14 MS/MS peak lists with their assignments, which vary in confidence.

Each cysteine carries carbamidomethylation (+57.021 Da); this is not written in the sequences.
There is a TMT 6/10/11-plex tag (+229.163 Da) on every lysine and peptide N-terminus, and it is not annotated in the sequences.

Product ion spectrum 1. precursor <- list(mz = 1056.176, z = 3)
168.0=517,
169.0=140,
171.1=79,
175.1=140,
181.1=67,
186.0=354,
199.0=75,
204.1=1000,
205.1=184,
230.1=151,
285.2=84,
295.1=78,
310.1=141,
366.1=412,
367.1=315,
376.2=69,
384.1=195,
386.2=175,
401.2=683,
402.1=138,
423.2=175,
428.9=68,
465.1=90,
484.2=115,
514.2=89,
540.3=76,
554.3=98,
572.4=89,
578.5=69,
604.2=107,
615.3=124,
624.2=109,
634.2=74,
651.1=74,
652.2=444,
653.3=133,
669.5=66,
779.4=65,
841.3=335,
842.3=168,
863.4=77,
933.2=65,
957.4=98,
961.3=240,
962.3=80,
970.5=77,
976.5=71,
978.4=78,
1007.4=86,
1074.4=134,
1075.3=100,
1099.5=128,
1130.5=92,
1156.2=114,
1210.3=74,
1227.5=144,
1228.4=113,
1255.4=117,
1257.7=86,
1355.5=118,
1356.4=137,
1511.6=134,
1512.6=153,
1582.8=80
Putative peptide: SS[+79.9663]PAPPDLPTPGSAAGVQQEEPETIPER
Assignment confidence: 0.80
Other contenders: S[+79.9663]SPAPPDLPTPGSAAGVQQEEPETIPER, 0.15
Positional isomers that this scan does not fully resolve.
Peaks accounted for (first sequence): {"401.2": "y3", "652.2": "b4", "841.3": "y7", "961.3": "b7", "384.1": "y3-NH3", "386.2": "b2-H3PO4", "842.3": "y7 isotope", "1512.6": "y13 isotope", "1227.5": "y10", "175.1": "y1", "402.1": "y3 isotope", "1074.4": "b8", "1511.6": "y13", "653.3": "b4 isotope", "1099.5": "y9", "615.3": "y5", "1355.5": "y11", "484.2": "b2", "1228.4": "y10 isotope", "624.2": "a4", "1075.3": "b8 isotope", "554.3": "b4-H3PO4", "514.2": "y4", "1582.8": "y14", "962.3": "b7 isotope", "863.4": "b7-H3PO4", "634.2": "b4-H2O", "976.5": "b8-H3PO4", "779.4": "b15-H3PO4++"}

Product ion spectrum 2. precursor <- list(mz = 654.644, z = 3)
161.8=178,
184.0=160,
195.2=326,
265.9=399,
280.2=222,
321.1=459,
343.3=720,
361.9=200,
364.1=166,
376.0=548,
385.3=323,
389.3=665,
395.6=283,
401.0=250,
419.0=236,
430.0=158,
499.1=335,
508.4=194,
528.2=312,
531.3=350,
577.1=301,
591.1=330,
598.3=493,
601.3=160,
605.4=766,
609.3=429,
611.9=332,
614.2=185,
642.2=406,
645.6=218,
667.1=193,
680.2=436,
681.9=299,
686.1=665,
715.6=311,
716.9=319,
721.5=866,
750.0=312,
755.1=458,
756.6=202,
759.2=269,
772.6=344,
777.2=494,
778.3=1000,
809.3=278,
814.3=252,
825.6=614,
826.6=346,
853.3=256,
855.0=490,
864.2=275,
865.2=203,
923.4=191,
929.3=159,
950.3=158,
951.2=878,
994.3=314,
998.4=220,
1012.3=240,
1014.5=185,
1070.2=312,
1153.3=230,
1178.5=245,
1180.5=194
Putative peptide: LWSS[+79.9663]PAFSPTCPFR
Assignment confidence: 0.55
Other contenders: LWS[+79.9663]SPAFSPTCPFR, 0.40
Positional isomers that this scan does not fully resolve.
Peaks accounted for (first sequence): {"951.2": "b6", "777.2": "y6", "680.2": "y5", "642.2": "b9++", "772.6": "b11++", "716.9": "y12++", "864.2": "y7", "759.2": "y6-H2O", "853.3": "b6-H3PO4", "401.0": "y3-H2O", "419.0": "y3", "923.4": "a6"}

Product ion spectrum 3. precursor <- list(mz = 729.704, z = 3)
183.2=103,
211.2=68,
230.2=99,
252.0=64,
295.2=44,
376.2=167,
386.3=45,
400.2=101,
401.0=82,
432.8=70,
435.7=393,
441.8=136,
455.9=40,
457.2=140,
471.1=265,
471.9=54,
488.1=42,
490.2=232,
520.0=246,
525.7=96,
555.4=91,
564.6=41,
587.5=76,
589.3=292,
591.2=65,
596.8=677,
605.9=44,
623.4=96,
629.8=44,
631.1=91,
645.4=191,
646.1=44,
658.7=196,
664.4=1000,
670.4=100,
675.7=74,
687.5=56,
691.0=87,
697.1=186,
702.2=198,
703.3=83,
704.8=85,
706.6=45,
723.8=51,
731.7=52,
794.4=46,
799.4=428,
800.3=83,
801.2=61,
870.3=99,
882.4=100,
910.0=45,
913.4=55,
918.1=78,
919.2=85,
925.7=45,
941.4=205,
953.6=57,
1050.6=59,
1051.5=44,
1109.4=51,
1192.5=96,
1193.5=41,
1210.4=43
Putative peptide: RDQTAS[+79.9663]APAT[+79.9663]PLVNK
Assignment confidence: 0.98
Peaks accounted for: {"799.4": "y5", "435.7": "b6-H3PO4++", "589.3": "y3", "471.1": "b7-H3PO4++", "520.0": "b8-H3PO4++ or b7++", "490.2": "y2", "941.4": "b7-H3PO4", "697.1": "parent-H3PO4+++", "376.2": "y1", "441.8": "y6-H3PO4++", "400.2": "y5++", "882.4": "y6-H3PO4", "870.3": "b6-H3PO4", "555.4": "b9-H3PO4++", "800.3": "y5 isotope", "1050.6": "y8-H3PO4", "953.6": "y7-H3PO4", "386.3": "b1", "295.2": "y3++"}

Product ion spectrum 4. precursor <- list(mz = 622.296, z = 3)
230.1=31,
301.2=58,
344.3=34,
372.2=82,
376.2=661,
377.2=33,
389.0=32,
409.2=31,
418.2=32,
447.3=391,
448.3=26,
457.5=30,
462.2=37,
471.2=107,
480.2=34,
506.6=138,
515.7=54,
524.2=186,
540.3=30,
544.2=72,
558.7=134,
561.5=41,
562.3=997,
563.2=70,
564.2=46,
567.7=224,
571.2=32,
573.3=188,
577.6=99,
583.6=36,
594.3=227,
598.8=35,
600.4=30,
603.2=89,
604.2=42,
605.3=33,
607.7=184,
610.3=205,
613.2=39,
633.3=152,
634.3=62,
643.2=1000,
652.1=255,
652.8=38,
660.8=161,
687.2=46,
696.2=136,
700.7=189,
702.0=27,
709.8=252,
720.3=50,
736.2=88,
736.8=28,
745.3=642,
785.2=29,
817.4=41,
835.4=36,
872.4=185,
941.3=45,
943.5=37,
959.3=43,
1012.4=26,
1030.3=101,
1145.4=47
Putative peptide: QLS[+79.9663]M[+15.9949]SSADSADAK
Assignment confidence: 0.50
Other contenders: QLSM[+15.9949]S[+79.9663]SADSADAK, 0.45; QLSM[+15.9949]SS[+79.9663]ADSADAK, 0.05
Positional isomers that this scan does not fully resolve.
Peaks accounted for (first sequence): {"643.2": "b10-H2O++", "562.3": "y3", "376.2": "y1", "745.3": "b12++", "447.3": "y2", "652.1": "b10++", "709.8": "b11++", "567.7": "b9-H3PO4++", "610.3": "a3", "700.7": "b11-H2O++", "573.3": "b8++", "524.2": "b8-H3PO4++", "872.4": "b5", "607.7": "b9-H2O++", "660.8": "b11-H3PO4++", "633.3": "y4", "506.6": "b7-H2O++", "696.2": "b12-H3PO4++", "471.2": "b2 or b6-H2O++", "1030.3": "b7", "603.2": "b10-H3PO4++", "544.2": "y3-H2O", "563.2": "y3 isotope", "634.3": "y4 isotope", "515.7": "b7++", "720.3": "y5", "1145.4": "b8", "687.2": "b4-H3PO4", "941.3": "b6-H2O", "959.3": "b6", "817.4": "y6-H2O", "835.4": "y6", "480.2": "b6++", "377.2": "y1 isotope", "418.2": "y6++", "540.3": "b3-H3PO4", "785.2": "b4", "1012.4": "b7-H2O", "448.3": "y2 isotope"}

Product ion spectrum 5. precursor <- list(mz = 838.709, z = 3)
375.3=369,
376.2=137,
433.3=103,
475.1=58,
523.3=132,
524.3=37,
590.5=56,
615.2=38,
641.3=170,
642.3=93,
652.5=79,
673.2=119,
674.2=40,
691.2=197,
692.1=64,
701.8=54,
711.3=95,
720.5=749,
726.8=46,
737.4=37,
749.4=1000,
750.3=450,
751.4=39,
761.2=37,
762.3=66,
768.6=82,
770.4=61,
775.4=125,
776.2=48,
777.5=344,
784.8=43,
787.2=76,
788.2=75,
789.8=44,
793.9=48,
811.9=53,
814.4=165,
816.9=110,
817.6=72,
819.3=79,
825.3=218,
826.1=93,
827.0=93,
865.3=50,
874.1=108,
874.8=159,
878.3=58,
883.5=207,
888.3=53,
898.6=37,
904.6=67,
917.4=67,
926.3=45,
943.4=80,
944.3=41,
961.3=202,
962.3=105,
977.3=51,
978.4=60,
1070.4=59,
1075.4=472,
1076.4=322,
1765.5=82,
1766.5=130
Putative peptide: SQS[+79.9663]TTFNPDDM[+15.9949]SEPEFK
Assignment confidence: 0.65
Other contenders: S[+79.9663]QSTTFNPDDM[+15.9949]SEPEFK, 0.25; SQST[+79.9663]TFNPDDM[+15.9949]SEPEFK, 0.05
Positional isomers that this scan does not fully resolve.
Peaks accounted for (first sequence): {"749.4": "y4", "720.5": "y10++", "1075.4": "b7", "750.3": "y4 isotope", "375.3": "y4++", "777.5": "y11++", "1076.4": "b7 isotope", "883.5": "b13++", "961.3": "b6", "814.4": "b5", "874.8": "b13-H2O++ or b13-NH3++", "376.2": "y1", "523.3": "y2", "775.4": "b11++", "962.3": "b6 isotope", "711.3": "y10-H2O++", "1765.5": "b13", "1070.4": "b16++", "878.3": "y5", "701.8": "b10++", "977.3": "b7-H3PO4", "615.2": "b4-H3PO4", "524.3": "y2 isotope"}

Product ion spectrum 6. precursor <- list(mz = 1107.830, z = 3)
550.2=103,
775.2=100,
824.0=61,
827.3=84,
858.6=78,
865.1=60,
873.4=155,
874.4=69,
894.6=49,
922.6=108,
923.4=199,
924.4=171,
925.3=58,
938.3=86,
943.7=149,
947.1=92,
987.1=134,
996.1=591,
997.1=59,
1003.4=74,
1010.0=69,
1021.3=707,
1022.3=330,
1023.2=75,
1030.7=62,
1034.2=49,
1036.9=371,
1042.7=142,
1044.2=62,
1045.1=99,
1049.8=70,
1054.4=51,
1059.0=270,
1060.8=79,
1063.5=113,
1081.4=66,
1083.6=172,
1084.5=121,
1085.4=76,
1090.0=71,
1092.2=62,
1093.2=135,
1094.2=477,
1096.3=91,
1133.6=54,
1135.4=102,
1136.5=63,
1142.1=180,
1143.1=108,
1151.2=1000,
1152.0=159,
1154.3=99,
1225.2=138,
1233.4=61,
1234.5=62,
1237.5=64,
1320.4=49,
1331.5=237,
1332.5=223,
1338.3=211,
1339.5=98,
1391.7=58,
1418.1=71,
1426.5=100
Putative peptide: HGGS[+79.9663]PQPLATT[+79.9663]PLSQEPVNPPSEAS[+79.9663]PTR
Assignment confidence: 0.65
Other contenders: HGGS[+79.9663]PQPLAT[+79.9663]TPLSQEPVNPPSEAS[+79.9663]PTR, 0.15; HGGS[+79.9663]PQPLATT[+79.9663]PLSQEPVNPPSEASPT[+79.9663]R, 0.05; HGGS[+79.9663]PQPLATTPLS[+79.9663]QEPVNPPSEAS[+79.9663]PTR, 0.05
Positional isomers that this scan does not fully resolve.
Peaks accounted for (first sequence): {"1151.2": "b19++", "1021.3": "y9", "996.1": "b16++", "1094.2": "b18++", "1022.3": "y9 isotope", "1331.5": "y12", "1332.5": "y12 isotope", "923.4": "y9-H3PO4", "1142.1": "b19-H2O++", "1083.6": "b8", "873.4": "b6", "943.7": "y17++", "1225.2": "y22++", "987.1": "b16-H2O++", "922.6": "b15-H2O++", "550.2": "b4-H3PO4", "1135.4": "y10", "775.2": "b13-H3PO4++ or b6-H3PO4", "1426.5": "b25-H3PO4++", "947.1": "b16-H3PO4++", "827.3": "y7", "1003.4": "y9-H2O", "874.4": "b6 isotope", "1237.5": "b10-H2O", "1234.5": "y11", "824.0": "b13++", "1391.7": "b24++", "1034.2": "y18++", "894.6": "y17-H3PO4++"}

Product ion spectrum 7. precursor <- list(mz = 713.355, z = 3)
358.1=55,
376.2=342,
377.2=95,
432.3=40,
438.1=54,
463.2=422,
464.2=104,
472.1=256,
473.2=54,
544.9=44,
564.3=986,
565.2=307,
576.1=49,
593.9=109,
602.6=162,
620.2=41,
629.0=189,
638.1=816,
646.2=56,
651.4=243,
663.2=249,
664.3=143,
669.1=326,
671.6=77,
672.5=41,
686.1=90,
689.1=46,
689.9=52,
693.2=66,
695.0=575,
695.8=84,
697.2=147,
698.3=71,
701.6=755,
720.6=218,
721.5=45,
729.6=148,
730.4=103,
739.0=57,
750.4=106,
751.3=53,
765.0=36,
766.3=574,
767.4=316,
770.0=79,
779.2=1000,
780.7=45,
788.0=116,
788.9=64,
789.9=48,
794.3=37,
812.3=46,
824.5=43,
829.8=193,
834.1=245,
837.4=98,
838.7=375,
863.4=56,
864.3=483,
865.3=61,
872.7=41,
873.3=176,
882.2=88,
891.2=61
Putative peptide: QNPQS[+79.9663]PPQDSSVTSK
Assignment confidence: 0.98
Peaks accounted for: {"564.3": "y3", "638.1": "y10++", "695.0": "b10++", "766.3": "b5-H3PO4", "864.3": "b5", "463.2": "y2", "838.7": "b13++", "376.2": "y1", "767.4": "b5-H3PO4 isotope", "565.2": "y3 isotope", "472.1": "b2", "663.2": "y4", "834.1": "y13++", "651.4": "b9++", "697.2": "b4", "664.3": "y4 isotope", "788.0": "b12++", "593.9": "b8++", "750.4": "y5", "464.2": "y2 isotope", "837.4": "y6", "377.2": "y1 isotope", "698.3": "b4 isotope", "865.3": "b5 isotope", "863.4": "b6-H3PO4", "358.1": "b1", "473.2": "b2 isotope", "751.3": "y5 isotope"}

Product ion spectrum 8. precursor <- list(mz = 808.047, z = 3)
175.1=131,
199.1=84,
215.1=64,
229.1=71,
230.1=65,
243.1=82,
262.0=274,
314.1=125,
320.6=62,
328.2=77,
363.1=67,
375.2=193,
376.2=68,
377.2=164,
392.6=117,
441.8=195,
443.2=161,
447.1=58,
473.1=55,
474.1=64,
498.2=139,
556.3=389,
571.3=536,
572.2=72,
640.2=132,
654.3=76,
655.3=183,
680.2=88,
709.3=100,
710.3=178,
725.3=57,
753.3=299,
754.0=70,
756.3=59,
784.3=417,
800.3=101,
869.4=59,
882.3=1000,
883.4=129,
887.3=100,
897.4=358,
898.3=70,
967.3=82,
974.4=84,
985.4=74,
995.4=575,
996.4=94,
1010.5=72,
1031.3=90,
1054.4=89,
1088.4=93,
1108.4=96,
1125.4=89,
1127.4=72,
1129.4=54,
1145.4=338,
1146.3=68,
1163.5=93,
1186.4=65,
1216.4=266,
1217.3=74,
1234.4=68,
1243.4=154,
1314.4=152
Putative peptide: SGS[+79.9663]IVELIAGGGSSCS[+79.9663]PVLSR
Assignment confidence: 0.55
Other contenders: S[+79.9663]GSIVELIAGGGSSCS[+79.9663]PVLSR, 0.45
Positional isomers that this scan does not fully resolve.
Peaks accounted for (first sequence): {"882.3": "b6", "995.4": "b7", "571.3": "y5", "784.3": "b6-H3PO4", "556.3": "b4-H3PO4", "897.4": "b7-H3PO4", "1145.4": "y12-H3PO4", "753.3": "b5", "262.0": "y2", "1216.4": "y13-H3PO4", "441.8": "b6++", "375.2": "y3", "655.3": "b5-H3PO4", "710.3": "b13-H2O++", "377.2": "b5++", "443.2": "b3-H3PO4", "1243.4": "y12", "1314.4": "y13", "498.2": "b7++", "640.2": "y6-H3PO4", "175.1": "y1", "883.4": "b6 isotope", "800.3": "y7-H3PO4", "887.3": "y8-H3PO4", "1108.4": "b8", "996.4": "b7 isotope", "1088.4": "y11-H3PO4", "1054.4": "y9-H2O", "974.4": "y9-H3PO4", "967.3": "y8-H2O", "654.3": "b4", "1217.3": "y13-H3PO4 isotope", "985.4": "y8", "572.2": "y5 isotope", "1010.5": "b8-H3PO4", "1146.3": "y12-H3PO4 isotope", "376.2": "y3 isotope", "1186.4": "y11", "474.1": "y4", "320.6": "y6-H3PO4++", "725.3": "a5", "1129.4": "y10"}

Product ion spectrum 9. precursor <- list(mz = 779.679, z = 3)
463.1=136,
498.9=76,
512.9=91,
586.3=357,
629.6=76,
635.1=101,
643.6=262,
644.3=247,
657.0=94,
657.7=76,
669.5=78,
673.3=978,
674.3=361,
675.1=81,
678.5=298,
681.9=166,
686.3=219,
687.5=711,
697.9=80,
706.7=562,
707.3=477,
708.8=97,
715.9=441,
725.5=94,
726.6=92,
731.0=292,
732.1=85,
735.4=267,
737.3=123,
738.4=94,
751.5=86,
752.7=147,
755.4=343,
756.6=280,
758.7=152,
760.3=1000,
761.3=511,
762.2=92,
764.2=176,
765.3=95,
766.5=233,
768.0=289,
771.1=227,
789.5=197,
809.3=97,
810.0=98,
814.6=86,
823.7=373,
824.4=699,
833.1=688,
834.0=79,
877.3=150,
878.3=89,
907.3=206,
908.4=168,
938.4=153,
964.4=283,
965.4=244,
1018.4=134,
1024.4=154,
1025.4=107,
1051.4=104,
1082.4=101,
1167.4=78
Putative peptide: HS[+79.9663]TELFM[+15.9949]DSGFSPLCQR
Assignment confidence: 0.75
Other contenders: HST[+79.9663]ELFM[+15.9949]DSGFSPLCQR, 0.25
Positional isomers that this scan does not fully resolve.
Peaks accounted for (first sequence): {"760.3": "y6", "673.3": "y5", "687.5": "b9++", "833.1": "b12++", "706.7": "b10-H2O++", "761.3": "y6 isotope", "715.9": "b10++", "674.3": "y5 isotope", "586.3": "b7++", "678.5": "b9-H2O++", "731.0": "y12++", "964.4": "y8", "907.3": "y7", "789.5": "b11++", "764.2": "b4", "1024.4": "b6", "877.3": "b5", "463.1": "y3", "1025.4": "b6 isotope", "1051.4": "y9", "765.3": "b4 isotope", "512.9": "b6++", "878.3": "b5 isotope", "657.7": "y11++"}

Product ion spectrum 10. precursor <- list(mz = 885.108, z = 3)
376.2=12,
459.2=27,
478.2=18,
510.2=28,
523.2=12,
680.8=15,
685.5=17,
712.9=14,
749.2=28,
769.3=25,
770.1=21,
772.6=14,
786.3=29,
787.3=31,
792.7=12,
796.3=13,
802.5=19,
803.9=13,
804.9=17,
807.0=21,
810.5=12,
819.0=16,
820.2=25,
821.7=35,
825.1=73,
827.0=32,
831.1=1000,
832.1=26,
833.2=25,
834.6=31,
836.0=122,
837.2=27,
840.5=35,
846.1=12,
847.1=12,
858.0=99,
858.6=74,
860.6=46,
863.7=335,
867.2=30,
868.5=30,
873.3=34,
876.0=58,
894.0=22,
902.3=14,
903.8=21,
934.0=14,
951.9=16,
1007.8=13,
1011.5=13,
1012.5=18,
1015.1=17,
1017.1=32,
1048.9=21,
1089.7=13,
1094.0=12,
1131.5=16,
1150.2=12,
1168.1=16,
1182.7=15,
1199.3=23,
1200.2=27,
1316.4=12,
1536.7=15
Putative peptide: unassigned

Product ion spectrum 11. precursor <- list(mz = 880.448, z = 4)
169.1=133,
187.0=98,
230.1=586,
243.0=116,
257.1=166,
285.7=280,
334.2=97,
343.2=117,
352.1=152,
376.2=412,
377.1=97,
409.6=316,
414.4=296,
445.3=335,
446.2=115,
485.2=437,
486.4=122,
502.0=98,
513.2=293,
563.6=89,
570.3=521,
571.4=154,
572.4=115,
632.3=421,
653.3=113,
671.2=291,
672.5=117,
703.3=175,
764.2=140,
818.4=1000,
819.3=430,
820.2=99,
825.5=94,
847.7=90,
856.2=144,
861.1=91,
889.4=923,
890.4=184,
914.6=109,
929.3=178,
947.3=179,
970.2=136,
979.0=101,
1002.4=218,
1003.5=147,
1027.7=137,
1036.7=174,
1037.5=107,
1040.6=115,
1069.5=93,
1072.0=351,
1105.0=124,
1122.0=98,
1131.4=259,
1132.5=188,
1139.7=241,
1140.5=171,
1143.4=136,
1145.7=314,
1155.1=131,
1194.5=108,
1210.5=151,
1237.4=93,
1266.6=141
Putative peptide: LAAFADALEFADEEKES[+79.9663]PVEFTGHK
Assignment confidence: 0.98
Peaks accounted for: {"818.4": "y5 or b6", "889.4": "b7", "570.3": "y3", "485.2": "b3", "632.3": "b4", "376.2": "y1", "1072.0": "y15-H3PO4++", "445.3": "b7++", "409.6": "y5++ or b6++", "1145.7": "y16-H3PO4++", "513.2": "y2", "671.2": "y4", "285.7": "y3++", "1131.4": "b9", "1139.7": "b17-H3PO4++", "1002.4": "b8", "1132.5": "b9 isotope", "890.4": "b7 isotope", "947.3": "y6", "929.3": "y6-H2O", "703.3": "b5", "257.1": "y2++", "571.4": "y3 isotope", "1003.5": "b8 isotope", "1266.6": "y18-H3PO4++", "1143.4": "y8", "1105.0": "b16++", "486.4": "b3 isotope", "343.2": "b1", "1040.6": "b15++", "653.3": "y4-H2O", "914.6": "y12-H3PO4++", "1194.5": "y16++", "979.0": "y13-H3PO4++", "377.1": "y1 isotope"}

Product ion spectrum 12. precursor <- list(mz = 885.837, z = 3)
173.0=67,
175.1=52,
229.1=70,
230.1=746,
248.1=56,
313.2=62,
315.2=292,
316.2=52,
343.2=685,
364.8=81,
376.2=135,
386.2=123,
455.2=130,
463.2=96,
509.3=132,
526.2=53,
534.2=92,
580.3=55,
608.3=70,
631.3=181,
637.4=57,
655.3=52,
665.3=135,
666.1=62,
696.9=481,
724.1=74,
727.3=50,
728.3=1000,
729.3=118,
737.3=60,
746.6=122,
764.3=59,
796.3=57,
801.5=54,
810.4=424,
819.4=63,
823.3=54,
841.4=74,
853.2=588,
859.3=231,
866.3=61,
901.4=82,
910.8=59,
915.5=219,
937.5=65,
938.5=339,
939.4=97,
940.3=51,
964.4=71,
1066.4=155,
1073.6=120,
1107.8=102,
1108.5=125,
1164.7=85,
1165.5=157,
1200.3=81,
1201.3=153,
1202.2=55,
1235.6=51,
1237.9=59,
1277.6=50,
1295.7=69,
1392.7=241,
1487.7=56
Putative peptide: LPS[+79.9663]VEEAEVPKPLPPASK
Assignment confidence: 0.99
Peaks accounted for: {"728.3": "y5", "343.2": "b1", "853.2": "parent-H3PO4+++", "696.9": "y9++", "810.4": "b11-H3PO4++", "938.5": "y7", "315.2": "a1", "1392.7": "y9", "859.3": "b11++ or b12-H3PO4++", "915.5": "b13-H3PO4++", "631.3": "y4", "1165.5": "b9-H3PO4", "1066.4": "b8-H3PO4", "376.2": "y1", "509.3": "b3-H3PO4", "1108.5": "y16++", "746.6": "y10++", "729.3": "y5 isotope", "939.4": "y7 isotope", "463.2": "y2", "534.2": "y3", "364.8": "y5++", "841.4": "y6", "608.3": "b4-H3PO4", "1295.7": "y8", "937.5": "b7-H3PO4", "866.3": "b6-H3PO4", "737.3": "b5-H3PO4"}

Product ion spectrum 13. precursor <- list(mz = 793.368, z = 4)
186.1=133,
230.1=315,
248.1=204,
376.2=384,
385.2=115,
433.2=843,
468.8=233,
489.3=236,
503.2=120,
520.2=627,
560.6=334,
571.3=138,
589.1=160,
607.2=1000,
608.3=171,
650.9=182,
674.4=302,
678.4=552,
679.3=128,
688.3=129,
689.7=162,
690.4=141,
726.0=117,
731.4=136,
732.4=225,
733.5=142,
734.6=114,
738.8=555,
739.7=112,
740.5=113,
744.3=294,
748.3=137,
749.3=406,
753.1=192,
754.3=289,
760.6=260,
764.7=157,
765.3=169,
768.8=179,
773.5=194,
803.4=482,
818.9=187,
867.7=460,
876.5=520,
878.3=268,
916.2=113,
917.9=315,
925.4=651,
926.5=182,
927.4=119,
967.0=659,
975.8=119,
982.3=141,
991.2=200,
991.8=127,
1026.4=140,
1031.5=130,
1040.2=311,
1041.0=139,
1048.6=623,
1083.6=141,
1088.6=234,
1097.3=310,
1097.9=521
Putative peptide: SKFDS[+79.9663]DEEEEDTENVEAASSGK
Assignment confidence: 0.75
Other contenders: S[+79.9663]KFDSDEEEEDTENVEAASSGK, 0.20
Positional isomers that this scan does not fully resolve.
Peaks accounted for (first sequence): {"607.2": "y4", "433.2": "y2", "967.0": "b12-H2O++", "925.4": "b11++", "520.2": "y3", "1048.6": "b14-H3PO4++", "738.8": "b8++", "678.4": "y5", "876.5": "b11-H3PO4++", "803.4": "b9++ or b3-H2O", "749.3": "y6", "376.2": "y1", "560.6": "b6-H3PO4++", "1040.2": "b13++", "1097.3": "b14++", "674.4": "b2", "754.3": "b9-H3PO4++", "878.3": "y7", "489.3": "y8++", "1088.6": "b14-H2O++", "468.8": "b4++", "732.4": "y6-NH3", "818.9": "b10-H3PO4++", "768.8": "parent-H3PO4++++", "608.3": "y4 isotope", "689.7": "b8-H3PO4++", "1031.5": "b13-H2O++", "679.3": "y5 isotope", "503.2": "y3-NH3 or b5-H3PO4++", "975.8": "b12++"}

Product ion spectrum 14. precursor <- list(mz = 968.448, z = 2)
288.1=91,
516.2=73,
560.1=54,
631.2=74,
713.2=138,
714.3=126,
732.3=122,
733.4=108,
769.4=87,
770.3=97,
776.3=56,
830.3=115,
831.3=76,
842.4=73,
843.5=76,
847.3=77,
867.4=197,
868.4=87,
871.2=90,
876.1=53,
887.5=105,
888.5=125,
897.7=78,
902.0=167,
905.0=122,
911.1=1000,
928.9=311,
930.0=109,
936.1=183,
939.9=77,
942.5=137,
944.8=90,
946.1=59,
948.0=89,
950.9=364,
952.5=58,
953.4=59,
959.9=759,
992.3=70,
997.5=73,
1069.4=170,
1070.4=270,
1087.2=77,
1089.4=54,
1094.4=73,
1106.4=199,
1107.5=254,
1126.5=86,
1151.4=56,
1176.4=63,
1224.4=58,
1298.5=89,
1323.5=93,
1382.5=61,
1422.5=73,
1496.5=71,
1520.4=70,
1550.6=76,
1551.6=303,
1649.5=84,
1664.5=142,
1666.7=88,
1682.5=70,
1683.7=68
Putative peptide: unassigned

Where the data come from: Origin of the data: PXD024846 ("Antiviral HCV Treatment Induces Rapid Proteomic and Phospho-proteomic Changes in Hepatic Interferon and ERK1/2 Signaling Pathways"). Source species: Homo sapiens. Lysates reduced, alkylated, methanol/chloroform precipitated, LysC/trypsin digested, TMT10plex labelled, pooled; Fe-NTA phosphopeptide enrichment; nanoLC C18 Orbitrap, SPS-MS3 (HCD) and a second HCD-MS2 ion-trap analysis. Note that the instrument was Orbitrap Fusion. The fragment scans are low resolution (about ±0.5 m/z).